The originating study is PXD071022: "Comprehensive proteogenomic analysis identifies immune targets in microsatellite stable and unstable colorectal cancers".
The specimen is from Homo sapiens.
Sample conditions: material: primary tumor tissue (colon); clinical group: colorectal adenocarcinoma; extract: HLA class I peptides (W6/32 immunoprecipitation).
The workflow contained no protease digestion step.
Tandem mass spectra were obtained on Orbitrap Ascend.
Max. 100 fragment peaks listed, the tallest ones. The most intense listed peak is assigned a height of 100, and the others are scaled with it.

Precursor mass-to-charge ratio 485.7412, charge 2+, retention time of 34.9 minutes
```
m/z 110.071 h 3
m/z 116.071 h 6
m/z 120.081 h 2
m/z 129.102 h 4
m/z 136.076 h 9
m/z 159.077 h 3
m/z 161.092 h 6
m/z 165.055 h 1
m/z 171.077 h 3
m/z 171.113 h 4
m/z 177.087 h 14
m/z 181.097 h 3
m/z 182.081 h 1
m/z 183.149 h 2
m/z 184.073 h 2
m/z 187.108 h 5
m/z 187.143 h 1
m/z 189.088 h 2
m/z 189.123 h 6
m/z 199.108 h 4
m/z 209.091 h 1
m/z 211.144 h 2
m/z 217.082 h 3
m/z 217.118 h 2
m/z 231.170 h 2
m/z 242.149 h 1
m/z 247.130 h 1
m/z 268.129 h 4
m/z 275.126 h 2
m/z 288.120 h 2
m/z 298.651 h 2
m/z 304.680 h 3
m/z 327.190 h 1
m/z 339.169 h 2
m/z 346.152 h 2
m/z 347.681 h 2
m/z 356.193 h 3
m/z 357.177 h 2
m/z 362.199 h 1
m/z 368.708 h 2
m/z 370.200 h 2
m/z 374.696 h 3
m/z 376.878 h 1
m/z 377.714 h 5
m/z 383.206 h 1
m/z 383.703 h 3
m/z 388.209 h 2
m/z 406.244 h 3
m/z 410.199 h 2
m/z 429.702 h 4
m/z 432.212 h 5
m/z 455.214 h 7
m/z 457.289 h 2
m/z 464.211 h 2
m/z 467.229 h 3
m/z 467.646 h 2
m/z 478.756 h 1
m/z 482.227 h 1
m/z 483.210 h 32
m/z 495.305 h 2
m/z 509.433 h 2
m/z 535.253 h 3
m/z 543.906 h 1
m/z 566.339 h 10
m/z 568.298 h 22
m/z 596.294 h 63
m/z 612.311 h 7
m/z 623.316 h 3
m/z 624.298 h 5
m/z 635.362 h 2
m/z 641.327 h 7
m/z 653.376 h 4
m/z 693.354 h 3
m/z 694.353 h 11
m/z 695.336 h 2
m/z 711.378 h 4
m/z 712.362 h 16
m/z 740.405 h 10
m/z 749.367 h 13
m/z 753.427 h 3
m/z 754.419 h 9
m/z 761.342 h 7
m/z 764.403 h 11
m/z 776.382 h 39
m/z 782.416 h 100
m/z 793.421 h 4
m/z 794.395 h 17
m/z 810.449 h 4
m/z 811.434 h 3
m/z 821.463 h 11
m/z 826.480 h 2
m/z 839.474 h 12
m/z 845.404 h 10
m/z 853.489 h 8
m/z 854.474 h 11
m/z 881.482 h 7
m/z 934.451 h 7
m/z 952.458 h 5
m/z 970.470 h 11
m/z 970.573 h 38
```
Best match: (pyro)-QPHHIPTSA
How sure: 99%
Precursor mass error: +1.0 ppm
Share of listed intensity explained: 33%
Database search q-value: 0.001
Taxon: Homo sapiens
Order taken from the database: Q1-P2, S8-A9
Peak labels: 177.087 [y2], 209.091 [b2], 346.152 [b3], 483.210 [b4], 596.294 [b5], 298.651 [b5++], 693.354 [b6], 794.395 [b7], 159.077 [y2-H2O], 357.177 [y4-H2O], 776.382 [b7-H2O], 432.212 [b8-H2O++], 181.097 [a2], 455.214 [a4], 568.298 [a5], 970.470 [parent], 388.209 [int HHI], 110.071 [imm H]